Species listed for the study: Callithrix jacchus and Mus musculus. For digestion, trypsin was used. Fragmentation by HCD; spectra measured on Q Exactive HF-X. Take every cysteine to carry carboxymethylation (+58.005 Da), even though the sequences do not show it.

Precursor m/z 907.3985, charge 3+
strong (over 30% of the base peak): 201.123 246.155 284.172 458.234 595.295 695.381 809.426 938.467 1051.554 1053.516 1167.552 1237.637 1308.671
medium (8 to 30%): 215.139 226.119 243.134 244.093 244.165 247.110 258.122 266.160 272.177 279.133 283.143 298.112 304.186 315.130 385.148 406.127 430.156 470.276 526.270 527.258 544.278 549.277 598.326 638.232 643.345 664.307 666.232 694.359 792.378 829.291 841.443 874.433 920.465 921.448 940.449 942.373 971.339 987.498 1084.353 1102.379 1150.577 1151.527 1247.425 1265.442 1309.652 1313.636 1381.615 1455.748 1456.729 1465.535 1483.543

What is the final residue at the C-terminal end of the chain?
Residue: lysine (K).

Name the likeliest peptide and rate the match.
GGGGSSYM[Oxidation]EEMYFAWLENPQSVHK
Reliability: 90%
Lower-ranked matches: GGGGSSYMEEM[Oxidation]YFAWLENPQSVHK (prob. 10%)

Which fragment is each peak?
y2+ +HK at 284.172 | y4+ +SV at 470.276 | y5+ +Q at 598.326 | y6+ +P at 695.381 | y7+ +N at 809.426 | y8+ +E at 938.467 | y9+ +L at 1051.554 | y9++ at 526.270 | y10+ +W at 1237.637 | y11+ +A at 1308.671 | y12+ +F at 1455.748 | b10+ at 971.339 | b11+ +M at 1102.379 | b12+ +Y at 1265.442 | b14+ +FA at 1483.543 | y2-H2O+ at 266.160 | y8-H2O+ at 920.465 | y8-NH3+ at 921.448 | b5-H2O+ at 298.112 | b6-H2O+ at 385.148 | b11-H2O+ at 1084.353 | b12-H2O+ at 1247.425 | b14-H2O+ at 1465.535 | internal LE-CO at 215.139 | internal PQ at 226.119 | internal LE at 243.134 | internal EN at 244.093 | internal AW at 258.122 | internal M[Oxidation]EE at 406.127 | internal PQSVH at 549.277

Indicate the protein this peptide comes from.
2-oxoglutarate dehydrogenase-like, mitochondrial (OGDHL, U3FC39, Callithrix jacchus), residues 45 to 68.

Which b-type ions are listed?
b10, b11, b12 and b14.